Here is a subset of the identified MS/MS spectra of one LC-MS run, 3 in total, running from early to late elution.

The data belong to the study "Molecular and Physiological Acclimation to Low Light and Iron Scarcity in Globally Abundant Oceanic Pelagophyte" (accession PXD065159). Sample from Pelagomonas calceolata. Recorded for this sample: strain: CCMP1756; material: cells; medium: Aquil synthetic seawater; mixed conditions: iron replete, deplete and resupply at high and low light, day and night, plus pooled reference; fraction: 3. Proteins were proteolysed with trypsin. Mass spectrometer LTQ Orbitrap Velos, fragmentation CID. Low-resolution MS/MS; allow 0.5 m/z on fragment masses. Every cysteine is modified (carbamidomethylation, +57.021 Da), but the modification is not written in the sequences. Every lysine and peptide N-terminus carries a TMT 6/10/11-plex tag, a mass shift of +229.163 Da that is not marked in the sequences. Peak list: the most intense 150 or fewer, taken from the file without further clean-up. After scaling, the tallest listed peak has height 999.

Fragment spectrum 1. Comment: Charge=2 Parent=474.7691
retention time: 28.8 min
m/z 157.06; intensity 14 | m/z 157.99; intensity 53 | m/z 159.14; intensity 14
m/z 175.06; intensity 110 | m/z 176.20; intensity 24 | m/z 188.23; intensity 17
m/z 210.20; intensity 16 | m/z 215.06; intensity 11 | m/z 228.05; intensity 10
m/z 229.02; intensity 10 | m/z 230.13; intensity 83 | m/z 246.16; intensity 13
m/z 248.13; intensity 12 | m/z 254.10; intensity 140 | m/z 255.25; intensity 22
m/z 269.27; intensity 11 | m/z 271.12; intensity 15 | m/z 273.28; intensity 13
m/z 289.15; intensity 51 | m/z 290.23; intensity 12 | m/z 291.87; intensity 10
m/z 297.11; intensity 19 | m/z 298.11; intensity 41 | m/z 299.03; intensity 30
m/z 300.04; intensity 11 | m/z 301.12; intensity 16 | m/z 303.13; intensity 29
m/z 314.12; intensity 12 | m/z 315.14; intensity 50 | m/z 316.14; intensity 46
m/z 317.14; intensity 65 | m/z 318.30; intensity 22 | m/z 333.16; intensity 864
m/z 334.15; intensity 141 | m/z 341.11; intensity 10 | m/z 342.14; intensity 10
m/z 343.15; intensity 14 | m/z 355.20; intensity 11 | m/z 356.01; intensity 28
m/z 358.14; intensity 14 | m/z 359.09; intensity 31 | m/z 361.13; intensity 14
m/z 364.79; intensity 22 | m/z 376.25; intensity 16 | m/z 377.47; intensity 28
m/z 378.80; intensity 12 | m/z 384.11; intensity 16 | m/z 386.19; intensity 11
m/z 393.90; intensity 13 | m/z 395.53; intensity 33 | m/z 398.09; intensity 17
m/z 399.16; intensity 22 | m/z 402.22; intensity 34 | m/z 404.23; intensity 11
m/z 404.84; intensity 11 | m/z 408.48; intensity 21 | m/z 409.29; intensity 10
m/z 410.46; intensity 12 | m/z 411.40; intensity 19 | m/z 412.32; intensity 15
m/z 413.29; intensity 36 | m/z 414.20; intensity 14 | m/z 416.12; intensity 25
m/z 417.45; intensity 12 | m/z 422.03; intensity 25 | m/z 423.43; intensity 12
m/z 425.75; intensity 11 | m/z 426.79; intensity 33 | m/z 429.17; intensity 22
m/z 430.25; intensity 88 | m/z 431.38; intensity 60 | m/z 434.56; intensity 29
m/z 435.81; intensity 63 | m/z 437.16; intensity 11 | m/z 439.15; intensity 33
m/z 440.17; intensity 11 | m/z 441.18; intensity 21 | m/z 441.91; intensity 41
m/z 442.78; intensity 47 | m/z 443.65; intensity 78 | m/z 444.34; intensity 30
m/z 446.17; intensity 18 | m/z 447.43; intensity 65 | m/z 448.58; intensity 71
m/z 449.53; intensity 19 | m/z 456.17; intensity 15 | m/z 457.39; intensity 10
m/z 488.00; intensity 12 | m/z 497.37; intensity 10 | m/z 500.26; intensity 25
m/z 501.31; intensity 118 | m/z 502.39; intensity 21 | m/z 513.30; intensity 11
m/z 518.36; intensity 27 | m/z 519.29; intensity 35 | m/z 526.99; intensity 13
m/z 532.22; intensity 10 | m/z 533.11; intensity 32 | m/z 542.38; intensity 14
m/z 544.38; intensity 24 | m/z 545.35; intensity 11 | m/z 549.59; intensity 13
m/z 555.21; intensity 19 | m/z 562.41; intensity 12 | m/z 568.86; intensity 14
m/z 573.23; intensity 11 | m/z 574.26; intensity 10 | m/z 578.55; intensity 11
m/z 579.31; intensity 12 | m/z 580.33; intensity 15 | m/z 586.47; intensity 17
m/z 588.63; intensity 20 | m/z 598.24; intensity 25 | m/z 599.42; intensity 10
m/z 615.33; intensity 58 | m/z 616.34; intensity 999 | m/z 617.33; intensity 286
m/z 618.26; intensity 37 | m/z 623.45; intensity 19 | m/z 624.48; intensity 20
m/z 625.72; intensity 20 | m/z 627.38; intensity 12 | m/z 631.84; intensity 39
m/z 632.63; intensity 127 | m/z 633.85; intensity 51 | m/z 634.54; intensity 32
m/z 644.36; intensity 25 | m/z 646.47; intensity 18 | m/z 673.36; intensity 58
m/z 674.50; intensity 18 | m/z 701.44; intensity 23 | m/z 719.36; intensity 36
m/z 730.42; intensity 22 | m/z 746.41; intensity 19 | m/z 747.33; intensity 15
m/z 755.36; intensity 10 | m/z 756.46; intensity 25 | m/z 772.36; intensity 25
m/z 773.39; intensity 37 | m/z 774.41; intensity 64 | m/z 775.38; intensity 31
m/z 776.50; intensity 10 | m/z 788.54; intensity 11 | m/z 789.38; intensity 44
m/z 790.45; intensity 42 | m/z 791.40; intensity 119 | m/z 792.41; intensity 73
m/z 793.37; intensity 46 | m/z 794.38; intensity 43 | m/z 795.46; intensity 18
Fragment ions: y1 at 175.06 | y3 at 333.16 | y5 at 519.29 | b2 at 430.25 | b3 at 501.31 | b4 at 616.34 | b5 at 673.36 | b6 at 774.41 | y3-18 at 315.14 | y6-17 at 615.33 | b6-18 at 756.46 | a1 at 289.15 | b3 13C at 502.39 | b4 13C at 617.33 | b5 13C at 674.50 | b6 13C at 775.38
Putative peptide: SLADGTR (very strong)
Bond coverage: 5 of 6 | Order taken from the database: S1-L2

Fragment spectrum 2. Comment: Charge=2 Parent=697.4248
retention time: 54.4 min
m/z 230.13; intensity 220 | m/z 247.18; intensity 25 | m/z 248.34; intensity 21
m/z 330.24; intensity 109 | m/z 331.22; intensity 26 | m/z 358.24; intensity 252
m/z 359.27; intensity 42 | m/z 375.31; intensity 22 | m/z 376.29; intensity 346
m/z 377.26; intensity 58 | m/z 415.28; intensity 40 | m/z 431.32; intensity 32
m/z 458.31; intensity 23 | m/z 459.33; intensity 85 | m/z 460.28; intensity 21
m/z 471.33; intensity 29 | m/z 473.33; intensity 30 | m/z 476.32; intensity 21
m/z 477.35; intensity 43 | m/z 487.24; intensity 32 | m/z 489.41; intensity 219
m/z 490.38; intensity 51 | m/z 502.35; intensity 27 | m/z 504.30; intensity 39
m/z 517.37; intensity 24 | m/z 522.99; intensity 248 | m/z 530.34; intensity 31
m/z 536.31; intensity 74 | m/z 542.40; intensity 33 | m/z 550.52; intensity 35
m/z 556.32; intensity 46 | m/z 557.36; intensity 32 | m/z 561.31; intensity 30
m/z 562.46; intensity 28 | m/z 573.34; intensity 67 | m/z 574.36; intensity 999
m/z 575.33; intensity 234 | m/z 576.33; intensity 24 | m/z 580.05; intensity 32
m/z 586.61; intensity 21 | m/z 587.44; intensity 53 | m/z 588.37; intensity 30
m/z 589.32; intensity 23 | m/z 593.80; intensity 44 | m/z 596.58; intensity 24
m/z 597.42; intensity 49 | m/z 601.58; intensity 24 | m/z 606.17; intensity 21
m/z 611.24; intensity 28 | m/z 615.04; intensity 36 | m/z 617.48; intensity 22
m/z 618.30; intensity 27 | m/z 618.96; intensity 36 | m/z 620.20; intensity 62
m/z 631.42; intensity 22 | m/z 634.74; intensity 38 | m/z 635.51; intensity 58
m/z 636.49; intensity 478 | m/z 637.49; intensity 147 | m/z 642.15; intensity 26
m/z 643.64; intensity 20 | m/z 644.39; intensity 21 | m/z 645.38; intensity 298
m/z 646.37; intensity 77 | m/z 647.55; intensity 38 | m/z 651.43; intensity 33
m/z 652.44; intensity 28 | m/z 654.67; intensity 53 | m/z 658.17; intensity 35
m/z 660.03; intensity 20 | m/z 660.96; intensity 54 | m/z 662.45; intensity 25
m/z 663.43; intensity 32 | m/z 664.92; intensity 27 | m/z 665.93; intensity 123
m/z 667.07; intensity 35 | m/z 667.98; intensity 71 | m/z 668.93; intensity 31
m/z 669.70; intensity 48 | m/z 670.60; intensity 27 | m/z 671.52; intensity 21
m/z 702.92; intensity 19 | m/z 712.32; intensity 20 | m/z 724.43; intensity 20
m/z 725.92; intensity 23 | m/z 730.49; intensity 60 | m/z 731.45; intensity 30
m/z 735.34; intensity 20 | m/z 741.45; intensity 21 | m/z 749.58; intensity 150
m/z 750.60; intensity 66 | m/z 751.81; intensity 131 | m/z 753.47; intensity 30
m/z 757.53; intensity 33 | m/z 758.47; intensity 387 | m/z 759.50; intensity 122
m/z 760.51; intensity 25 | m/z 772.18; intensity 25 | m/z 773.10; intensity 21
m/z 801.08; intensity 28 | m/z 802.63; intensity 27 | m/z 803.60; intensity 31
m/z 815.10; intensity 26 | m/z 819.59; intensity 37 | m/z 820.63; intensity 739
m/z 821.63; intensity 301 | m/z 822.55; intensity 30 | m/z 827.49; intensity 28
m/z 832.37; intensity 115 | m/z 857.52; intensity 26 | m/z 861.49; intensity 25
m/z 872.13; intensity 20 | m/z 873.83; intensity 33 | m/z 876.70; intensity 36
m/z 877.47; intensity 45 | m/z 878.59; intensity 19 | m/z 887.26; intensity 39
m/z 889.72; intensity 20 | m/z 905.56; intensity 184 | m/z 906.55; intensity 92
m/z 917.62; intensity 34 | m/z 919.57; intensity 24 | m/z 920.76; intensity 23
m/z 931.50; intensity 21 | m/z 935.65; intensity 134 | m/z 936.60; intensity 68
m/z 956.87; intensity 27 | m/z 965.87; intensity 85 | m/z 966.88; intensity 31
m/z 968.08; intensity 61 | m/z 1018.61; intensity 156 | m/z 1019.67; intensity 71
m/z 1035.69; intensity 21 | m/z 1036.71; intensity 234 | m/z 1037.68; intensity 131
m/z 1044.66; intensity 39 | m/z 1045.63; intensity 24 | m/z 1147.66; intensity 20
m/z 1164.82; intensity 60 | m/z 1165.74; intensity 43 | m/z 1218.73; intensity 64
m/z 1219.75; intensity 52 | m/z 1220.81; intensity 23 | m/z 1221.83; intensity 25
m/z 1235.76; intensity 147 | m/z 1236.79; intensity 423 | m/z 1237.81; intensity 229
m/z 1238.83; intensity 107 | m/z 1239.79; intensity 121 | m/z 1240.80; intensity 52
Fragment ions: y1 at 376.29 | y2 at 489.41 | y3 at 636.49 | y4 at 749.58 | y5 at 820.63 | y6 at 935.65 | y7 at 1036.71 | b1 at 358.24 | b2 at 459.33 | b3 at 574.36 | b4 at 645.38 | b5 at 758.47 | b6 at 905.56 | b7 at 1018.61 | y5-17 at 803.60 | y6-18 at 917.62 | b3-18 at 556.32 | b5-17 at 741.45 | a1 at 330.24 | a2 at 431.32 | y1 13C at 377.26 | b2 13C at 460.28 | y2 13C at 490.38 | b3 13C at 575.33 | y3 13C at 637.49 | b4 13C at 646.37 | y4 13C at 750.60 | b5 13C at 759.50 | y5 13C at 821.63 | b6 13C at 906.55 | y6 13C at 936.60 | y7 13C at 1037.68
Putative peptide: QTDAIFLK (very strong)
Bond coverage: 7 of 7 | Order taken from the database: none

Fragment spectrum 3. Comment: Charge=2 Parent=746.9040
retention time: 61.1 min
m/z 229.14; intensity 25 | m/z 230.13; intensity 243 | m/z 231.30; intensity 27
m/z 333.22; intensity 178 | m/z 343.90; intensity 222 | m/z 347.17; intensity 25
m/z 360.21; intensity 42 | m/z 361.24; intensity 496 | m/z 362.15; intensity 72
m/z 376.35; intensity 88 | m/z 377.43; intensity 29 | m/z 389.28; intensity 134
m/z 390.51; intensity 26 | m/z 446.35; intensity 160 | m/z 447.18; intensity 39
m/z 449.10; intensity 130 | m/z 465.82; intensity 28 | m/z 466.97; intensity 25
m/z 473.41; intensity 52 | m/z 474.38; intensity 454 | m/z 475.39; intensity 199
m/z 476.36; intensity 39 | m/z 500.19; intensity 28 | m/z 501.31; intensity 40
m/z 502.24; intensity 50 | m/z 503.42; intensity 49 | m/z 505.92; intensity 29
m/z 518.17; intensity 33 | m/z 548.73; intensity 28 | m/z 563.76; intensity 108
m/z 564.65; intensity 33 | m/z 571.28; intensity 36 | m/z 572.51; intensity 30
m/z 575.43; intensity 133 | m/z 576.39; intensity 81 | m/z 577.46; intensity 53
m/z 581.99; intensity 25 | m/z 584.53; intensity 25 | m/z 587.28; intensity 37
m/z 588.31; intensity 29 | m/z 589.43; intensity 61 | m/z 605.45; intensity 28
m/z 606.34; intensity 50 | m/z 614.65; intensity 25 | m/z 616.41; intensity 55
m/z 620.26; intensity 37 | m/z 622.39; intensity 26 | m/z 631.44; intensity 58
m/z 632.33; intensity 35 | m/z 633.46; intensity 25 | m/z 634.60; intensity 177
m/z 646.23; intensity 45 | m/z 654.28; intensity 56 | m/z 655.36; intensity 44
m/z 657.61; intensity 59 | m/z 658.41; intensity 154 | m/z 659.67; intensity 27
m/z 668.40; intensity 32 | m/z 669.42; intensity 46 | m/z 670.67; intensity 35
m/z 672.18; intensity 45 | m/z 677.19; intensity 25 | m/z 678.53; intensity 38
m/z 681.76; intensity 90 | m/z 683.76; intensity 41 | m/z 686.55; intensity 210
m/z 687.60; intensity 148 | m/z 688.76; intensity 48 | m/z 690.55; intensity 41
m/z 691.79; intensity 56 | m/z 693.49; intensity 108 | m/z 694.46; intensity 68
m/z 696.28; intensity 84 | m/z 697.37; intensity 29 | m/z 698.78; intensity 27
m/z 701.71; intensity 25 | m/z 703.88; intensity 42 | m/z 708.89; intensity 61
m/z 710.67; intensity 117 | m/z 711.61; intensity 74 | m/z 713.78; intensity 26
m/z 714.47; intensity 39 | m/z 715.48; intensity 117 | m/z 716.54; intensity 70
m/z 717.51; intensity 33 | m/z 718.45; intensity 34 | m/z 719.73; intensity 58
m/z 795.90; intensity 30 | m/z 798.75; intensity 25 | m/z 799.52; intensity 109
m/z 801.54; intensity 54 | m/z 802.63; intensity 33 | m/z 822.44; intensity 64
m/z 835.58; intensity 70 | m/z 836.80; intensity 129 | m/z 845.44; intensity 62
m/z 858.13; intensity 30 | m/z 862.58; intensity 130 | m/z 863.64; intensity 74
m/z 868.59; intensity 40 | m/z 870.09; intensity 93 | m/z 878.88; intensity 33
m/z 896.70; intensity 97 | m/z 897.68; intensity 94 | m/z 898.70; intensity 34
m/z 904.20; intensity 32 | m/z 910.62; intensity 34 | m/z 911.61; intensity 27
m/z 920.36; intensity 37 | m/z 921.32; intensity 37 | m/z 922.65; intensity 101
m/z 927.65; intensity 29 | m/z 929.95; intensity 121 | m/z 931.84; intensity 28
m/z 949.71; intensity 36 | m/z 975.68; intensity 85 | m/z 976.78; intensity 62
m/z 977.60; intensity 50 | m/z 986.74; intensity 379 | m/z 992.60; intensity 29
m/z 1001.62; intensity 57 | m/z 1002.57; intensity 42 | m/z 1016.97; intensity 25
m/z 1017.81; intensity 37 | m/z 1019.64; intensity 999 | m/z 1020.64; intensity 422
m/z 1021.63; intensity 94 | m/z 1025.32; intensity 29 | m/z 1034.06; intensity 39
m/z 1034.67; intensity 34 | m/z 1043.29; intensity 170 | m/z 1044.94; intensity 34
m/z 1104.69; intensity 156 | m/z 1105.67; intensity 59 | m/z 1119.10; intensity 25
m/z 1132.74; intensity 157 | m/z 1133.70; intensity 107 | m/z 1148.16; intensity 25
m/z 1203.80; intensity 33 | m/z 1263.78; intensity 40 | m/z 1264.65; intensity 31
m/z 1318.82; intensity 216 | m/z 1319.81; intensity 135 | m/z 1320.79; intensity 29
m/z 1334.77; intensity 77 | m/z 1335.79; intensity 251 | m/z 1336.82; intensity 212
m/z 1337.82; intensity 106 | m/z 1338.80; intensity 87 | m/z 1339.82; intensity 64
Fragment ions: y3 at 389.28 | y5 at 631.44 | y7 at 835.58 | y8 at 922.65 | y9 at 1019.64 | y10 at 1132.74 | b1 at 361.24 | b2 at 474.38 | b4 at 658.41 | b5 at 715.48 | b6 at 862.58 | b7 at 975.68 | b8 at 1104.69 | b9 at 1203.80 | b10 at 1318.82 | y9-18 at 1001.62 | a1 at 333.22 | a2 at 446.35 | b1 13C at 362.15 | b2 13C at 475.39 | b5 13C at 716.54 | b6 13C at 863.64 | b7 13C at 976.78 | y9 13C at 1020.64 | b8 13C at 1105.67 | y10 13C at 1133.70 | b10 13C at 1319.81
Putative peptide: MIPSGFIEVDR (very strong)
Bond coverage: 10 of 10 | Species: Pelagomonas calceolata | Order taken from the database: none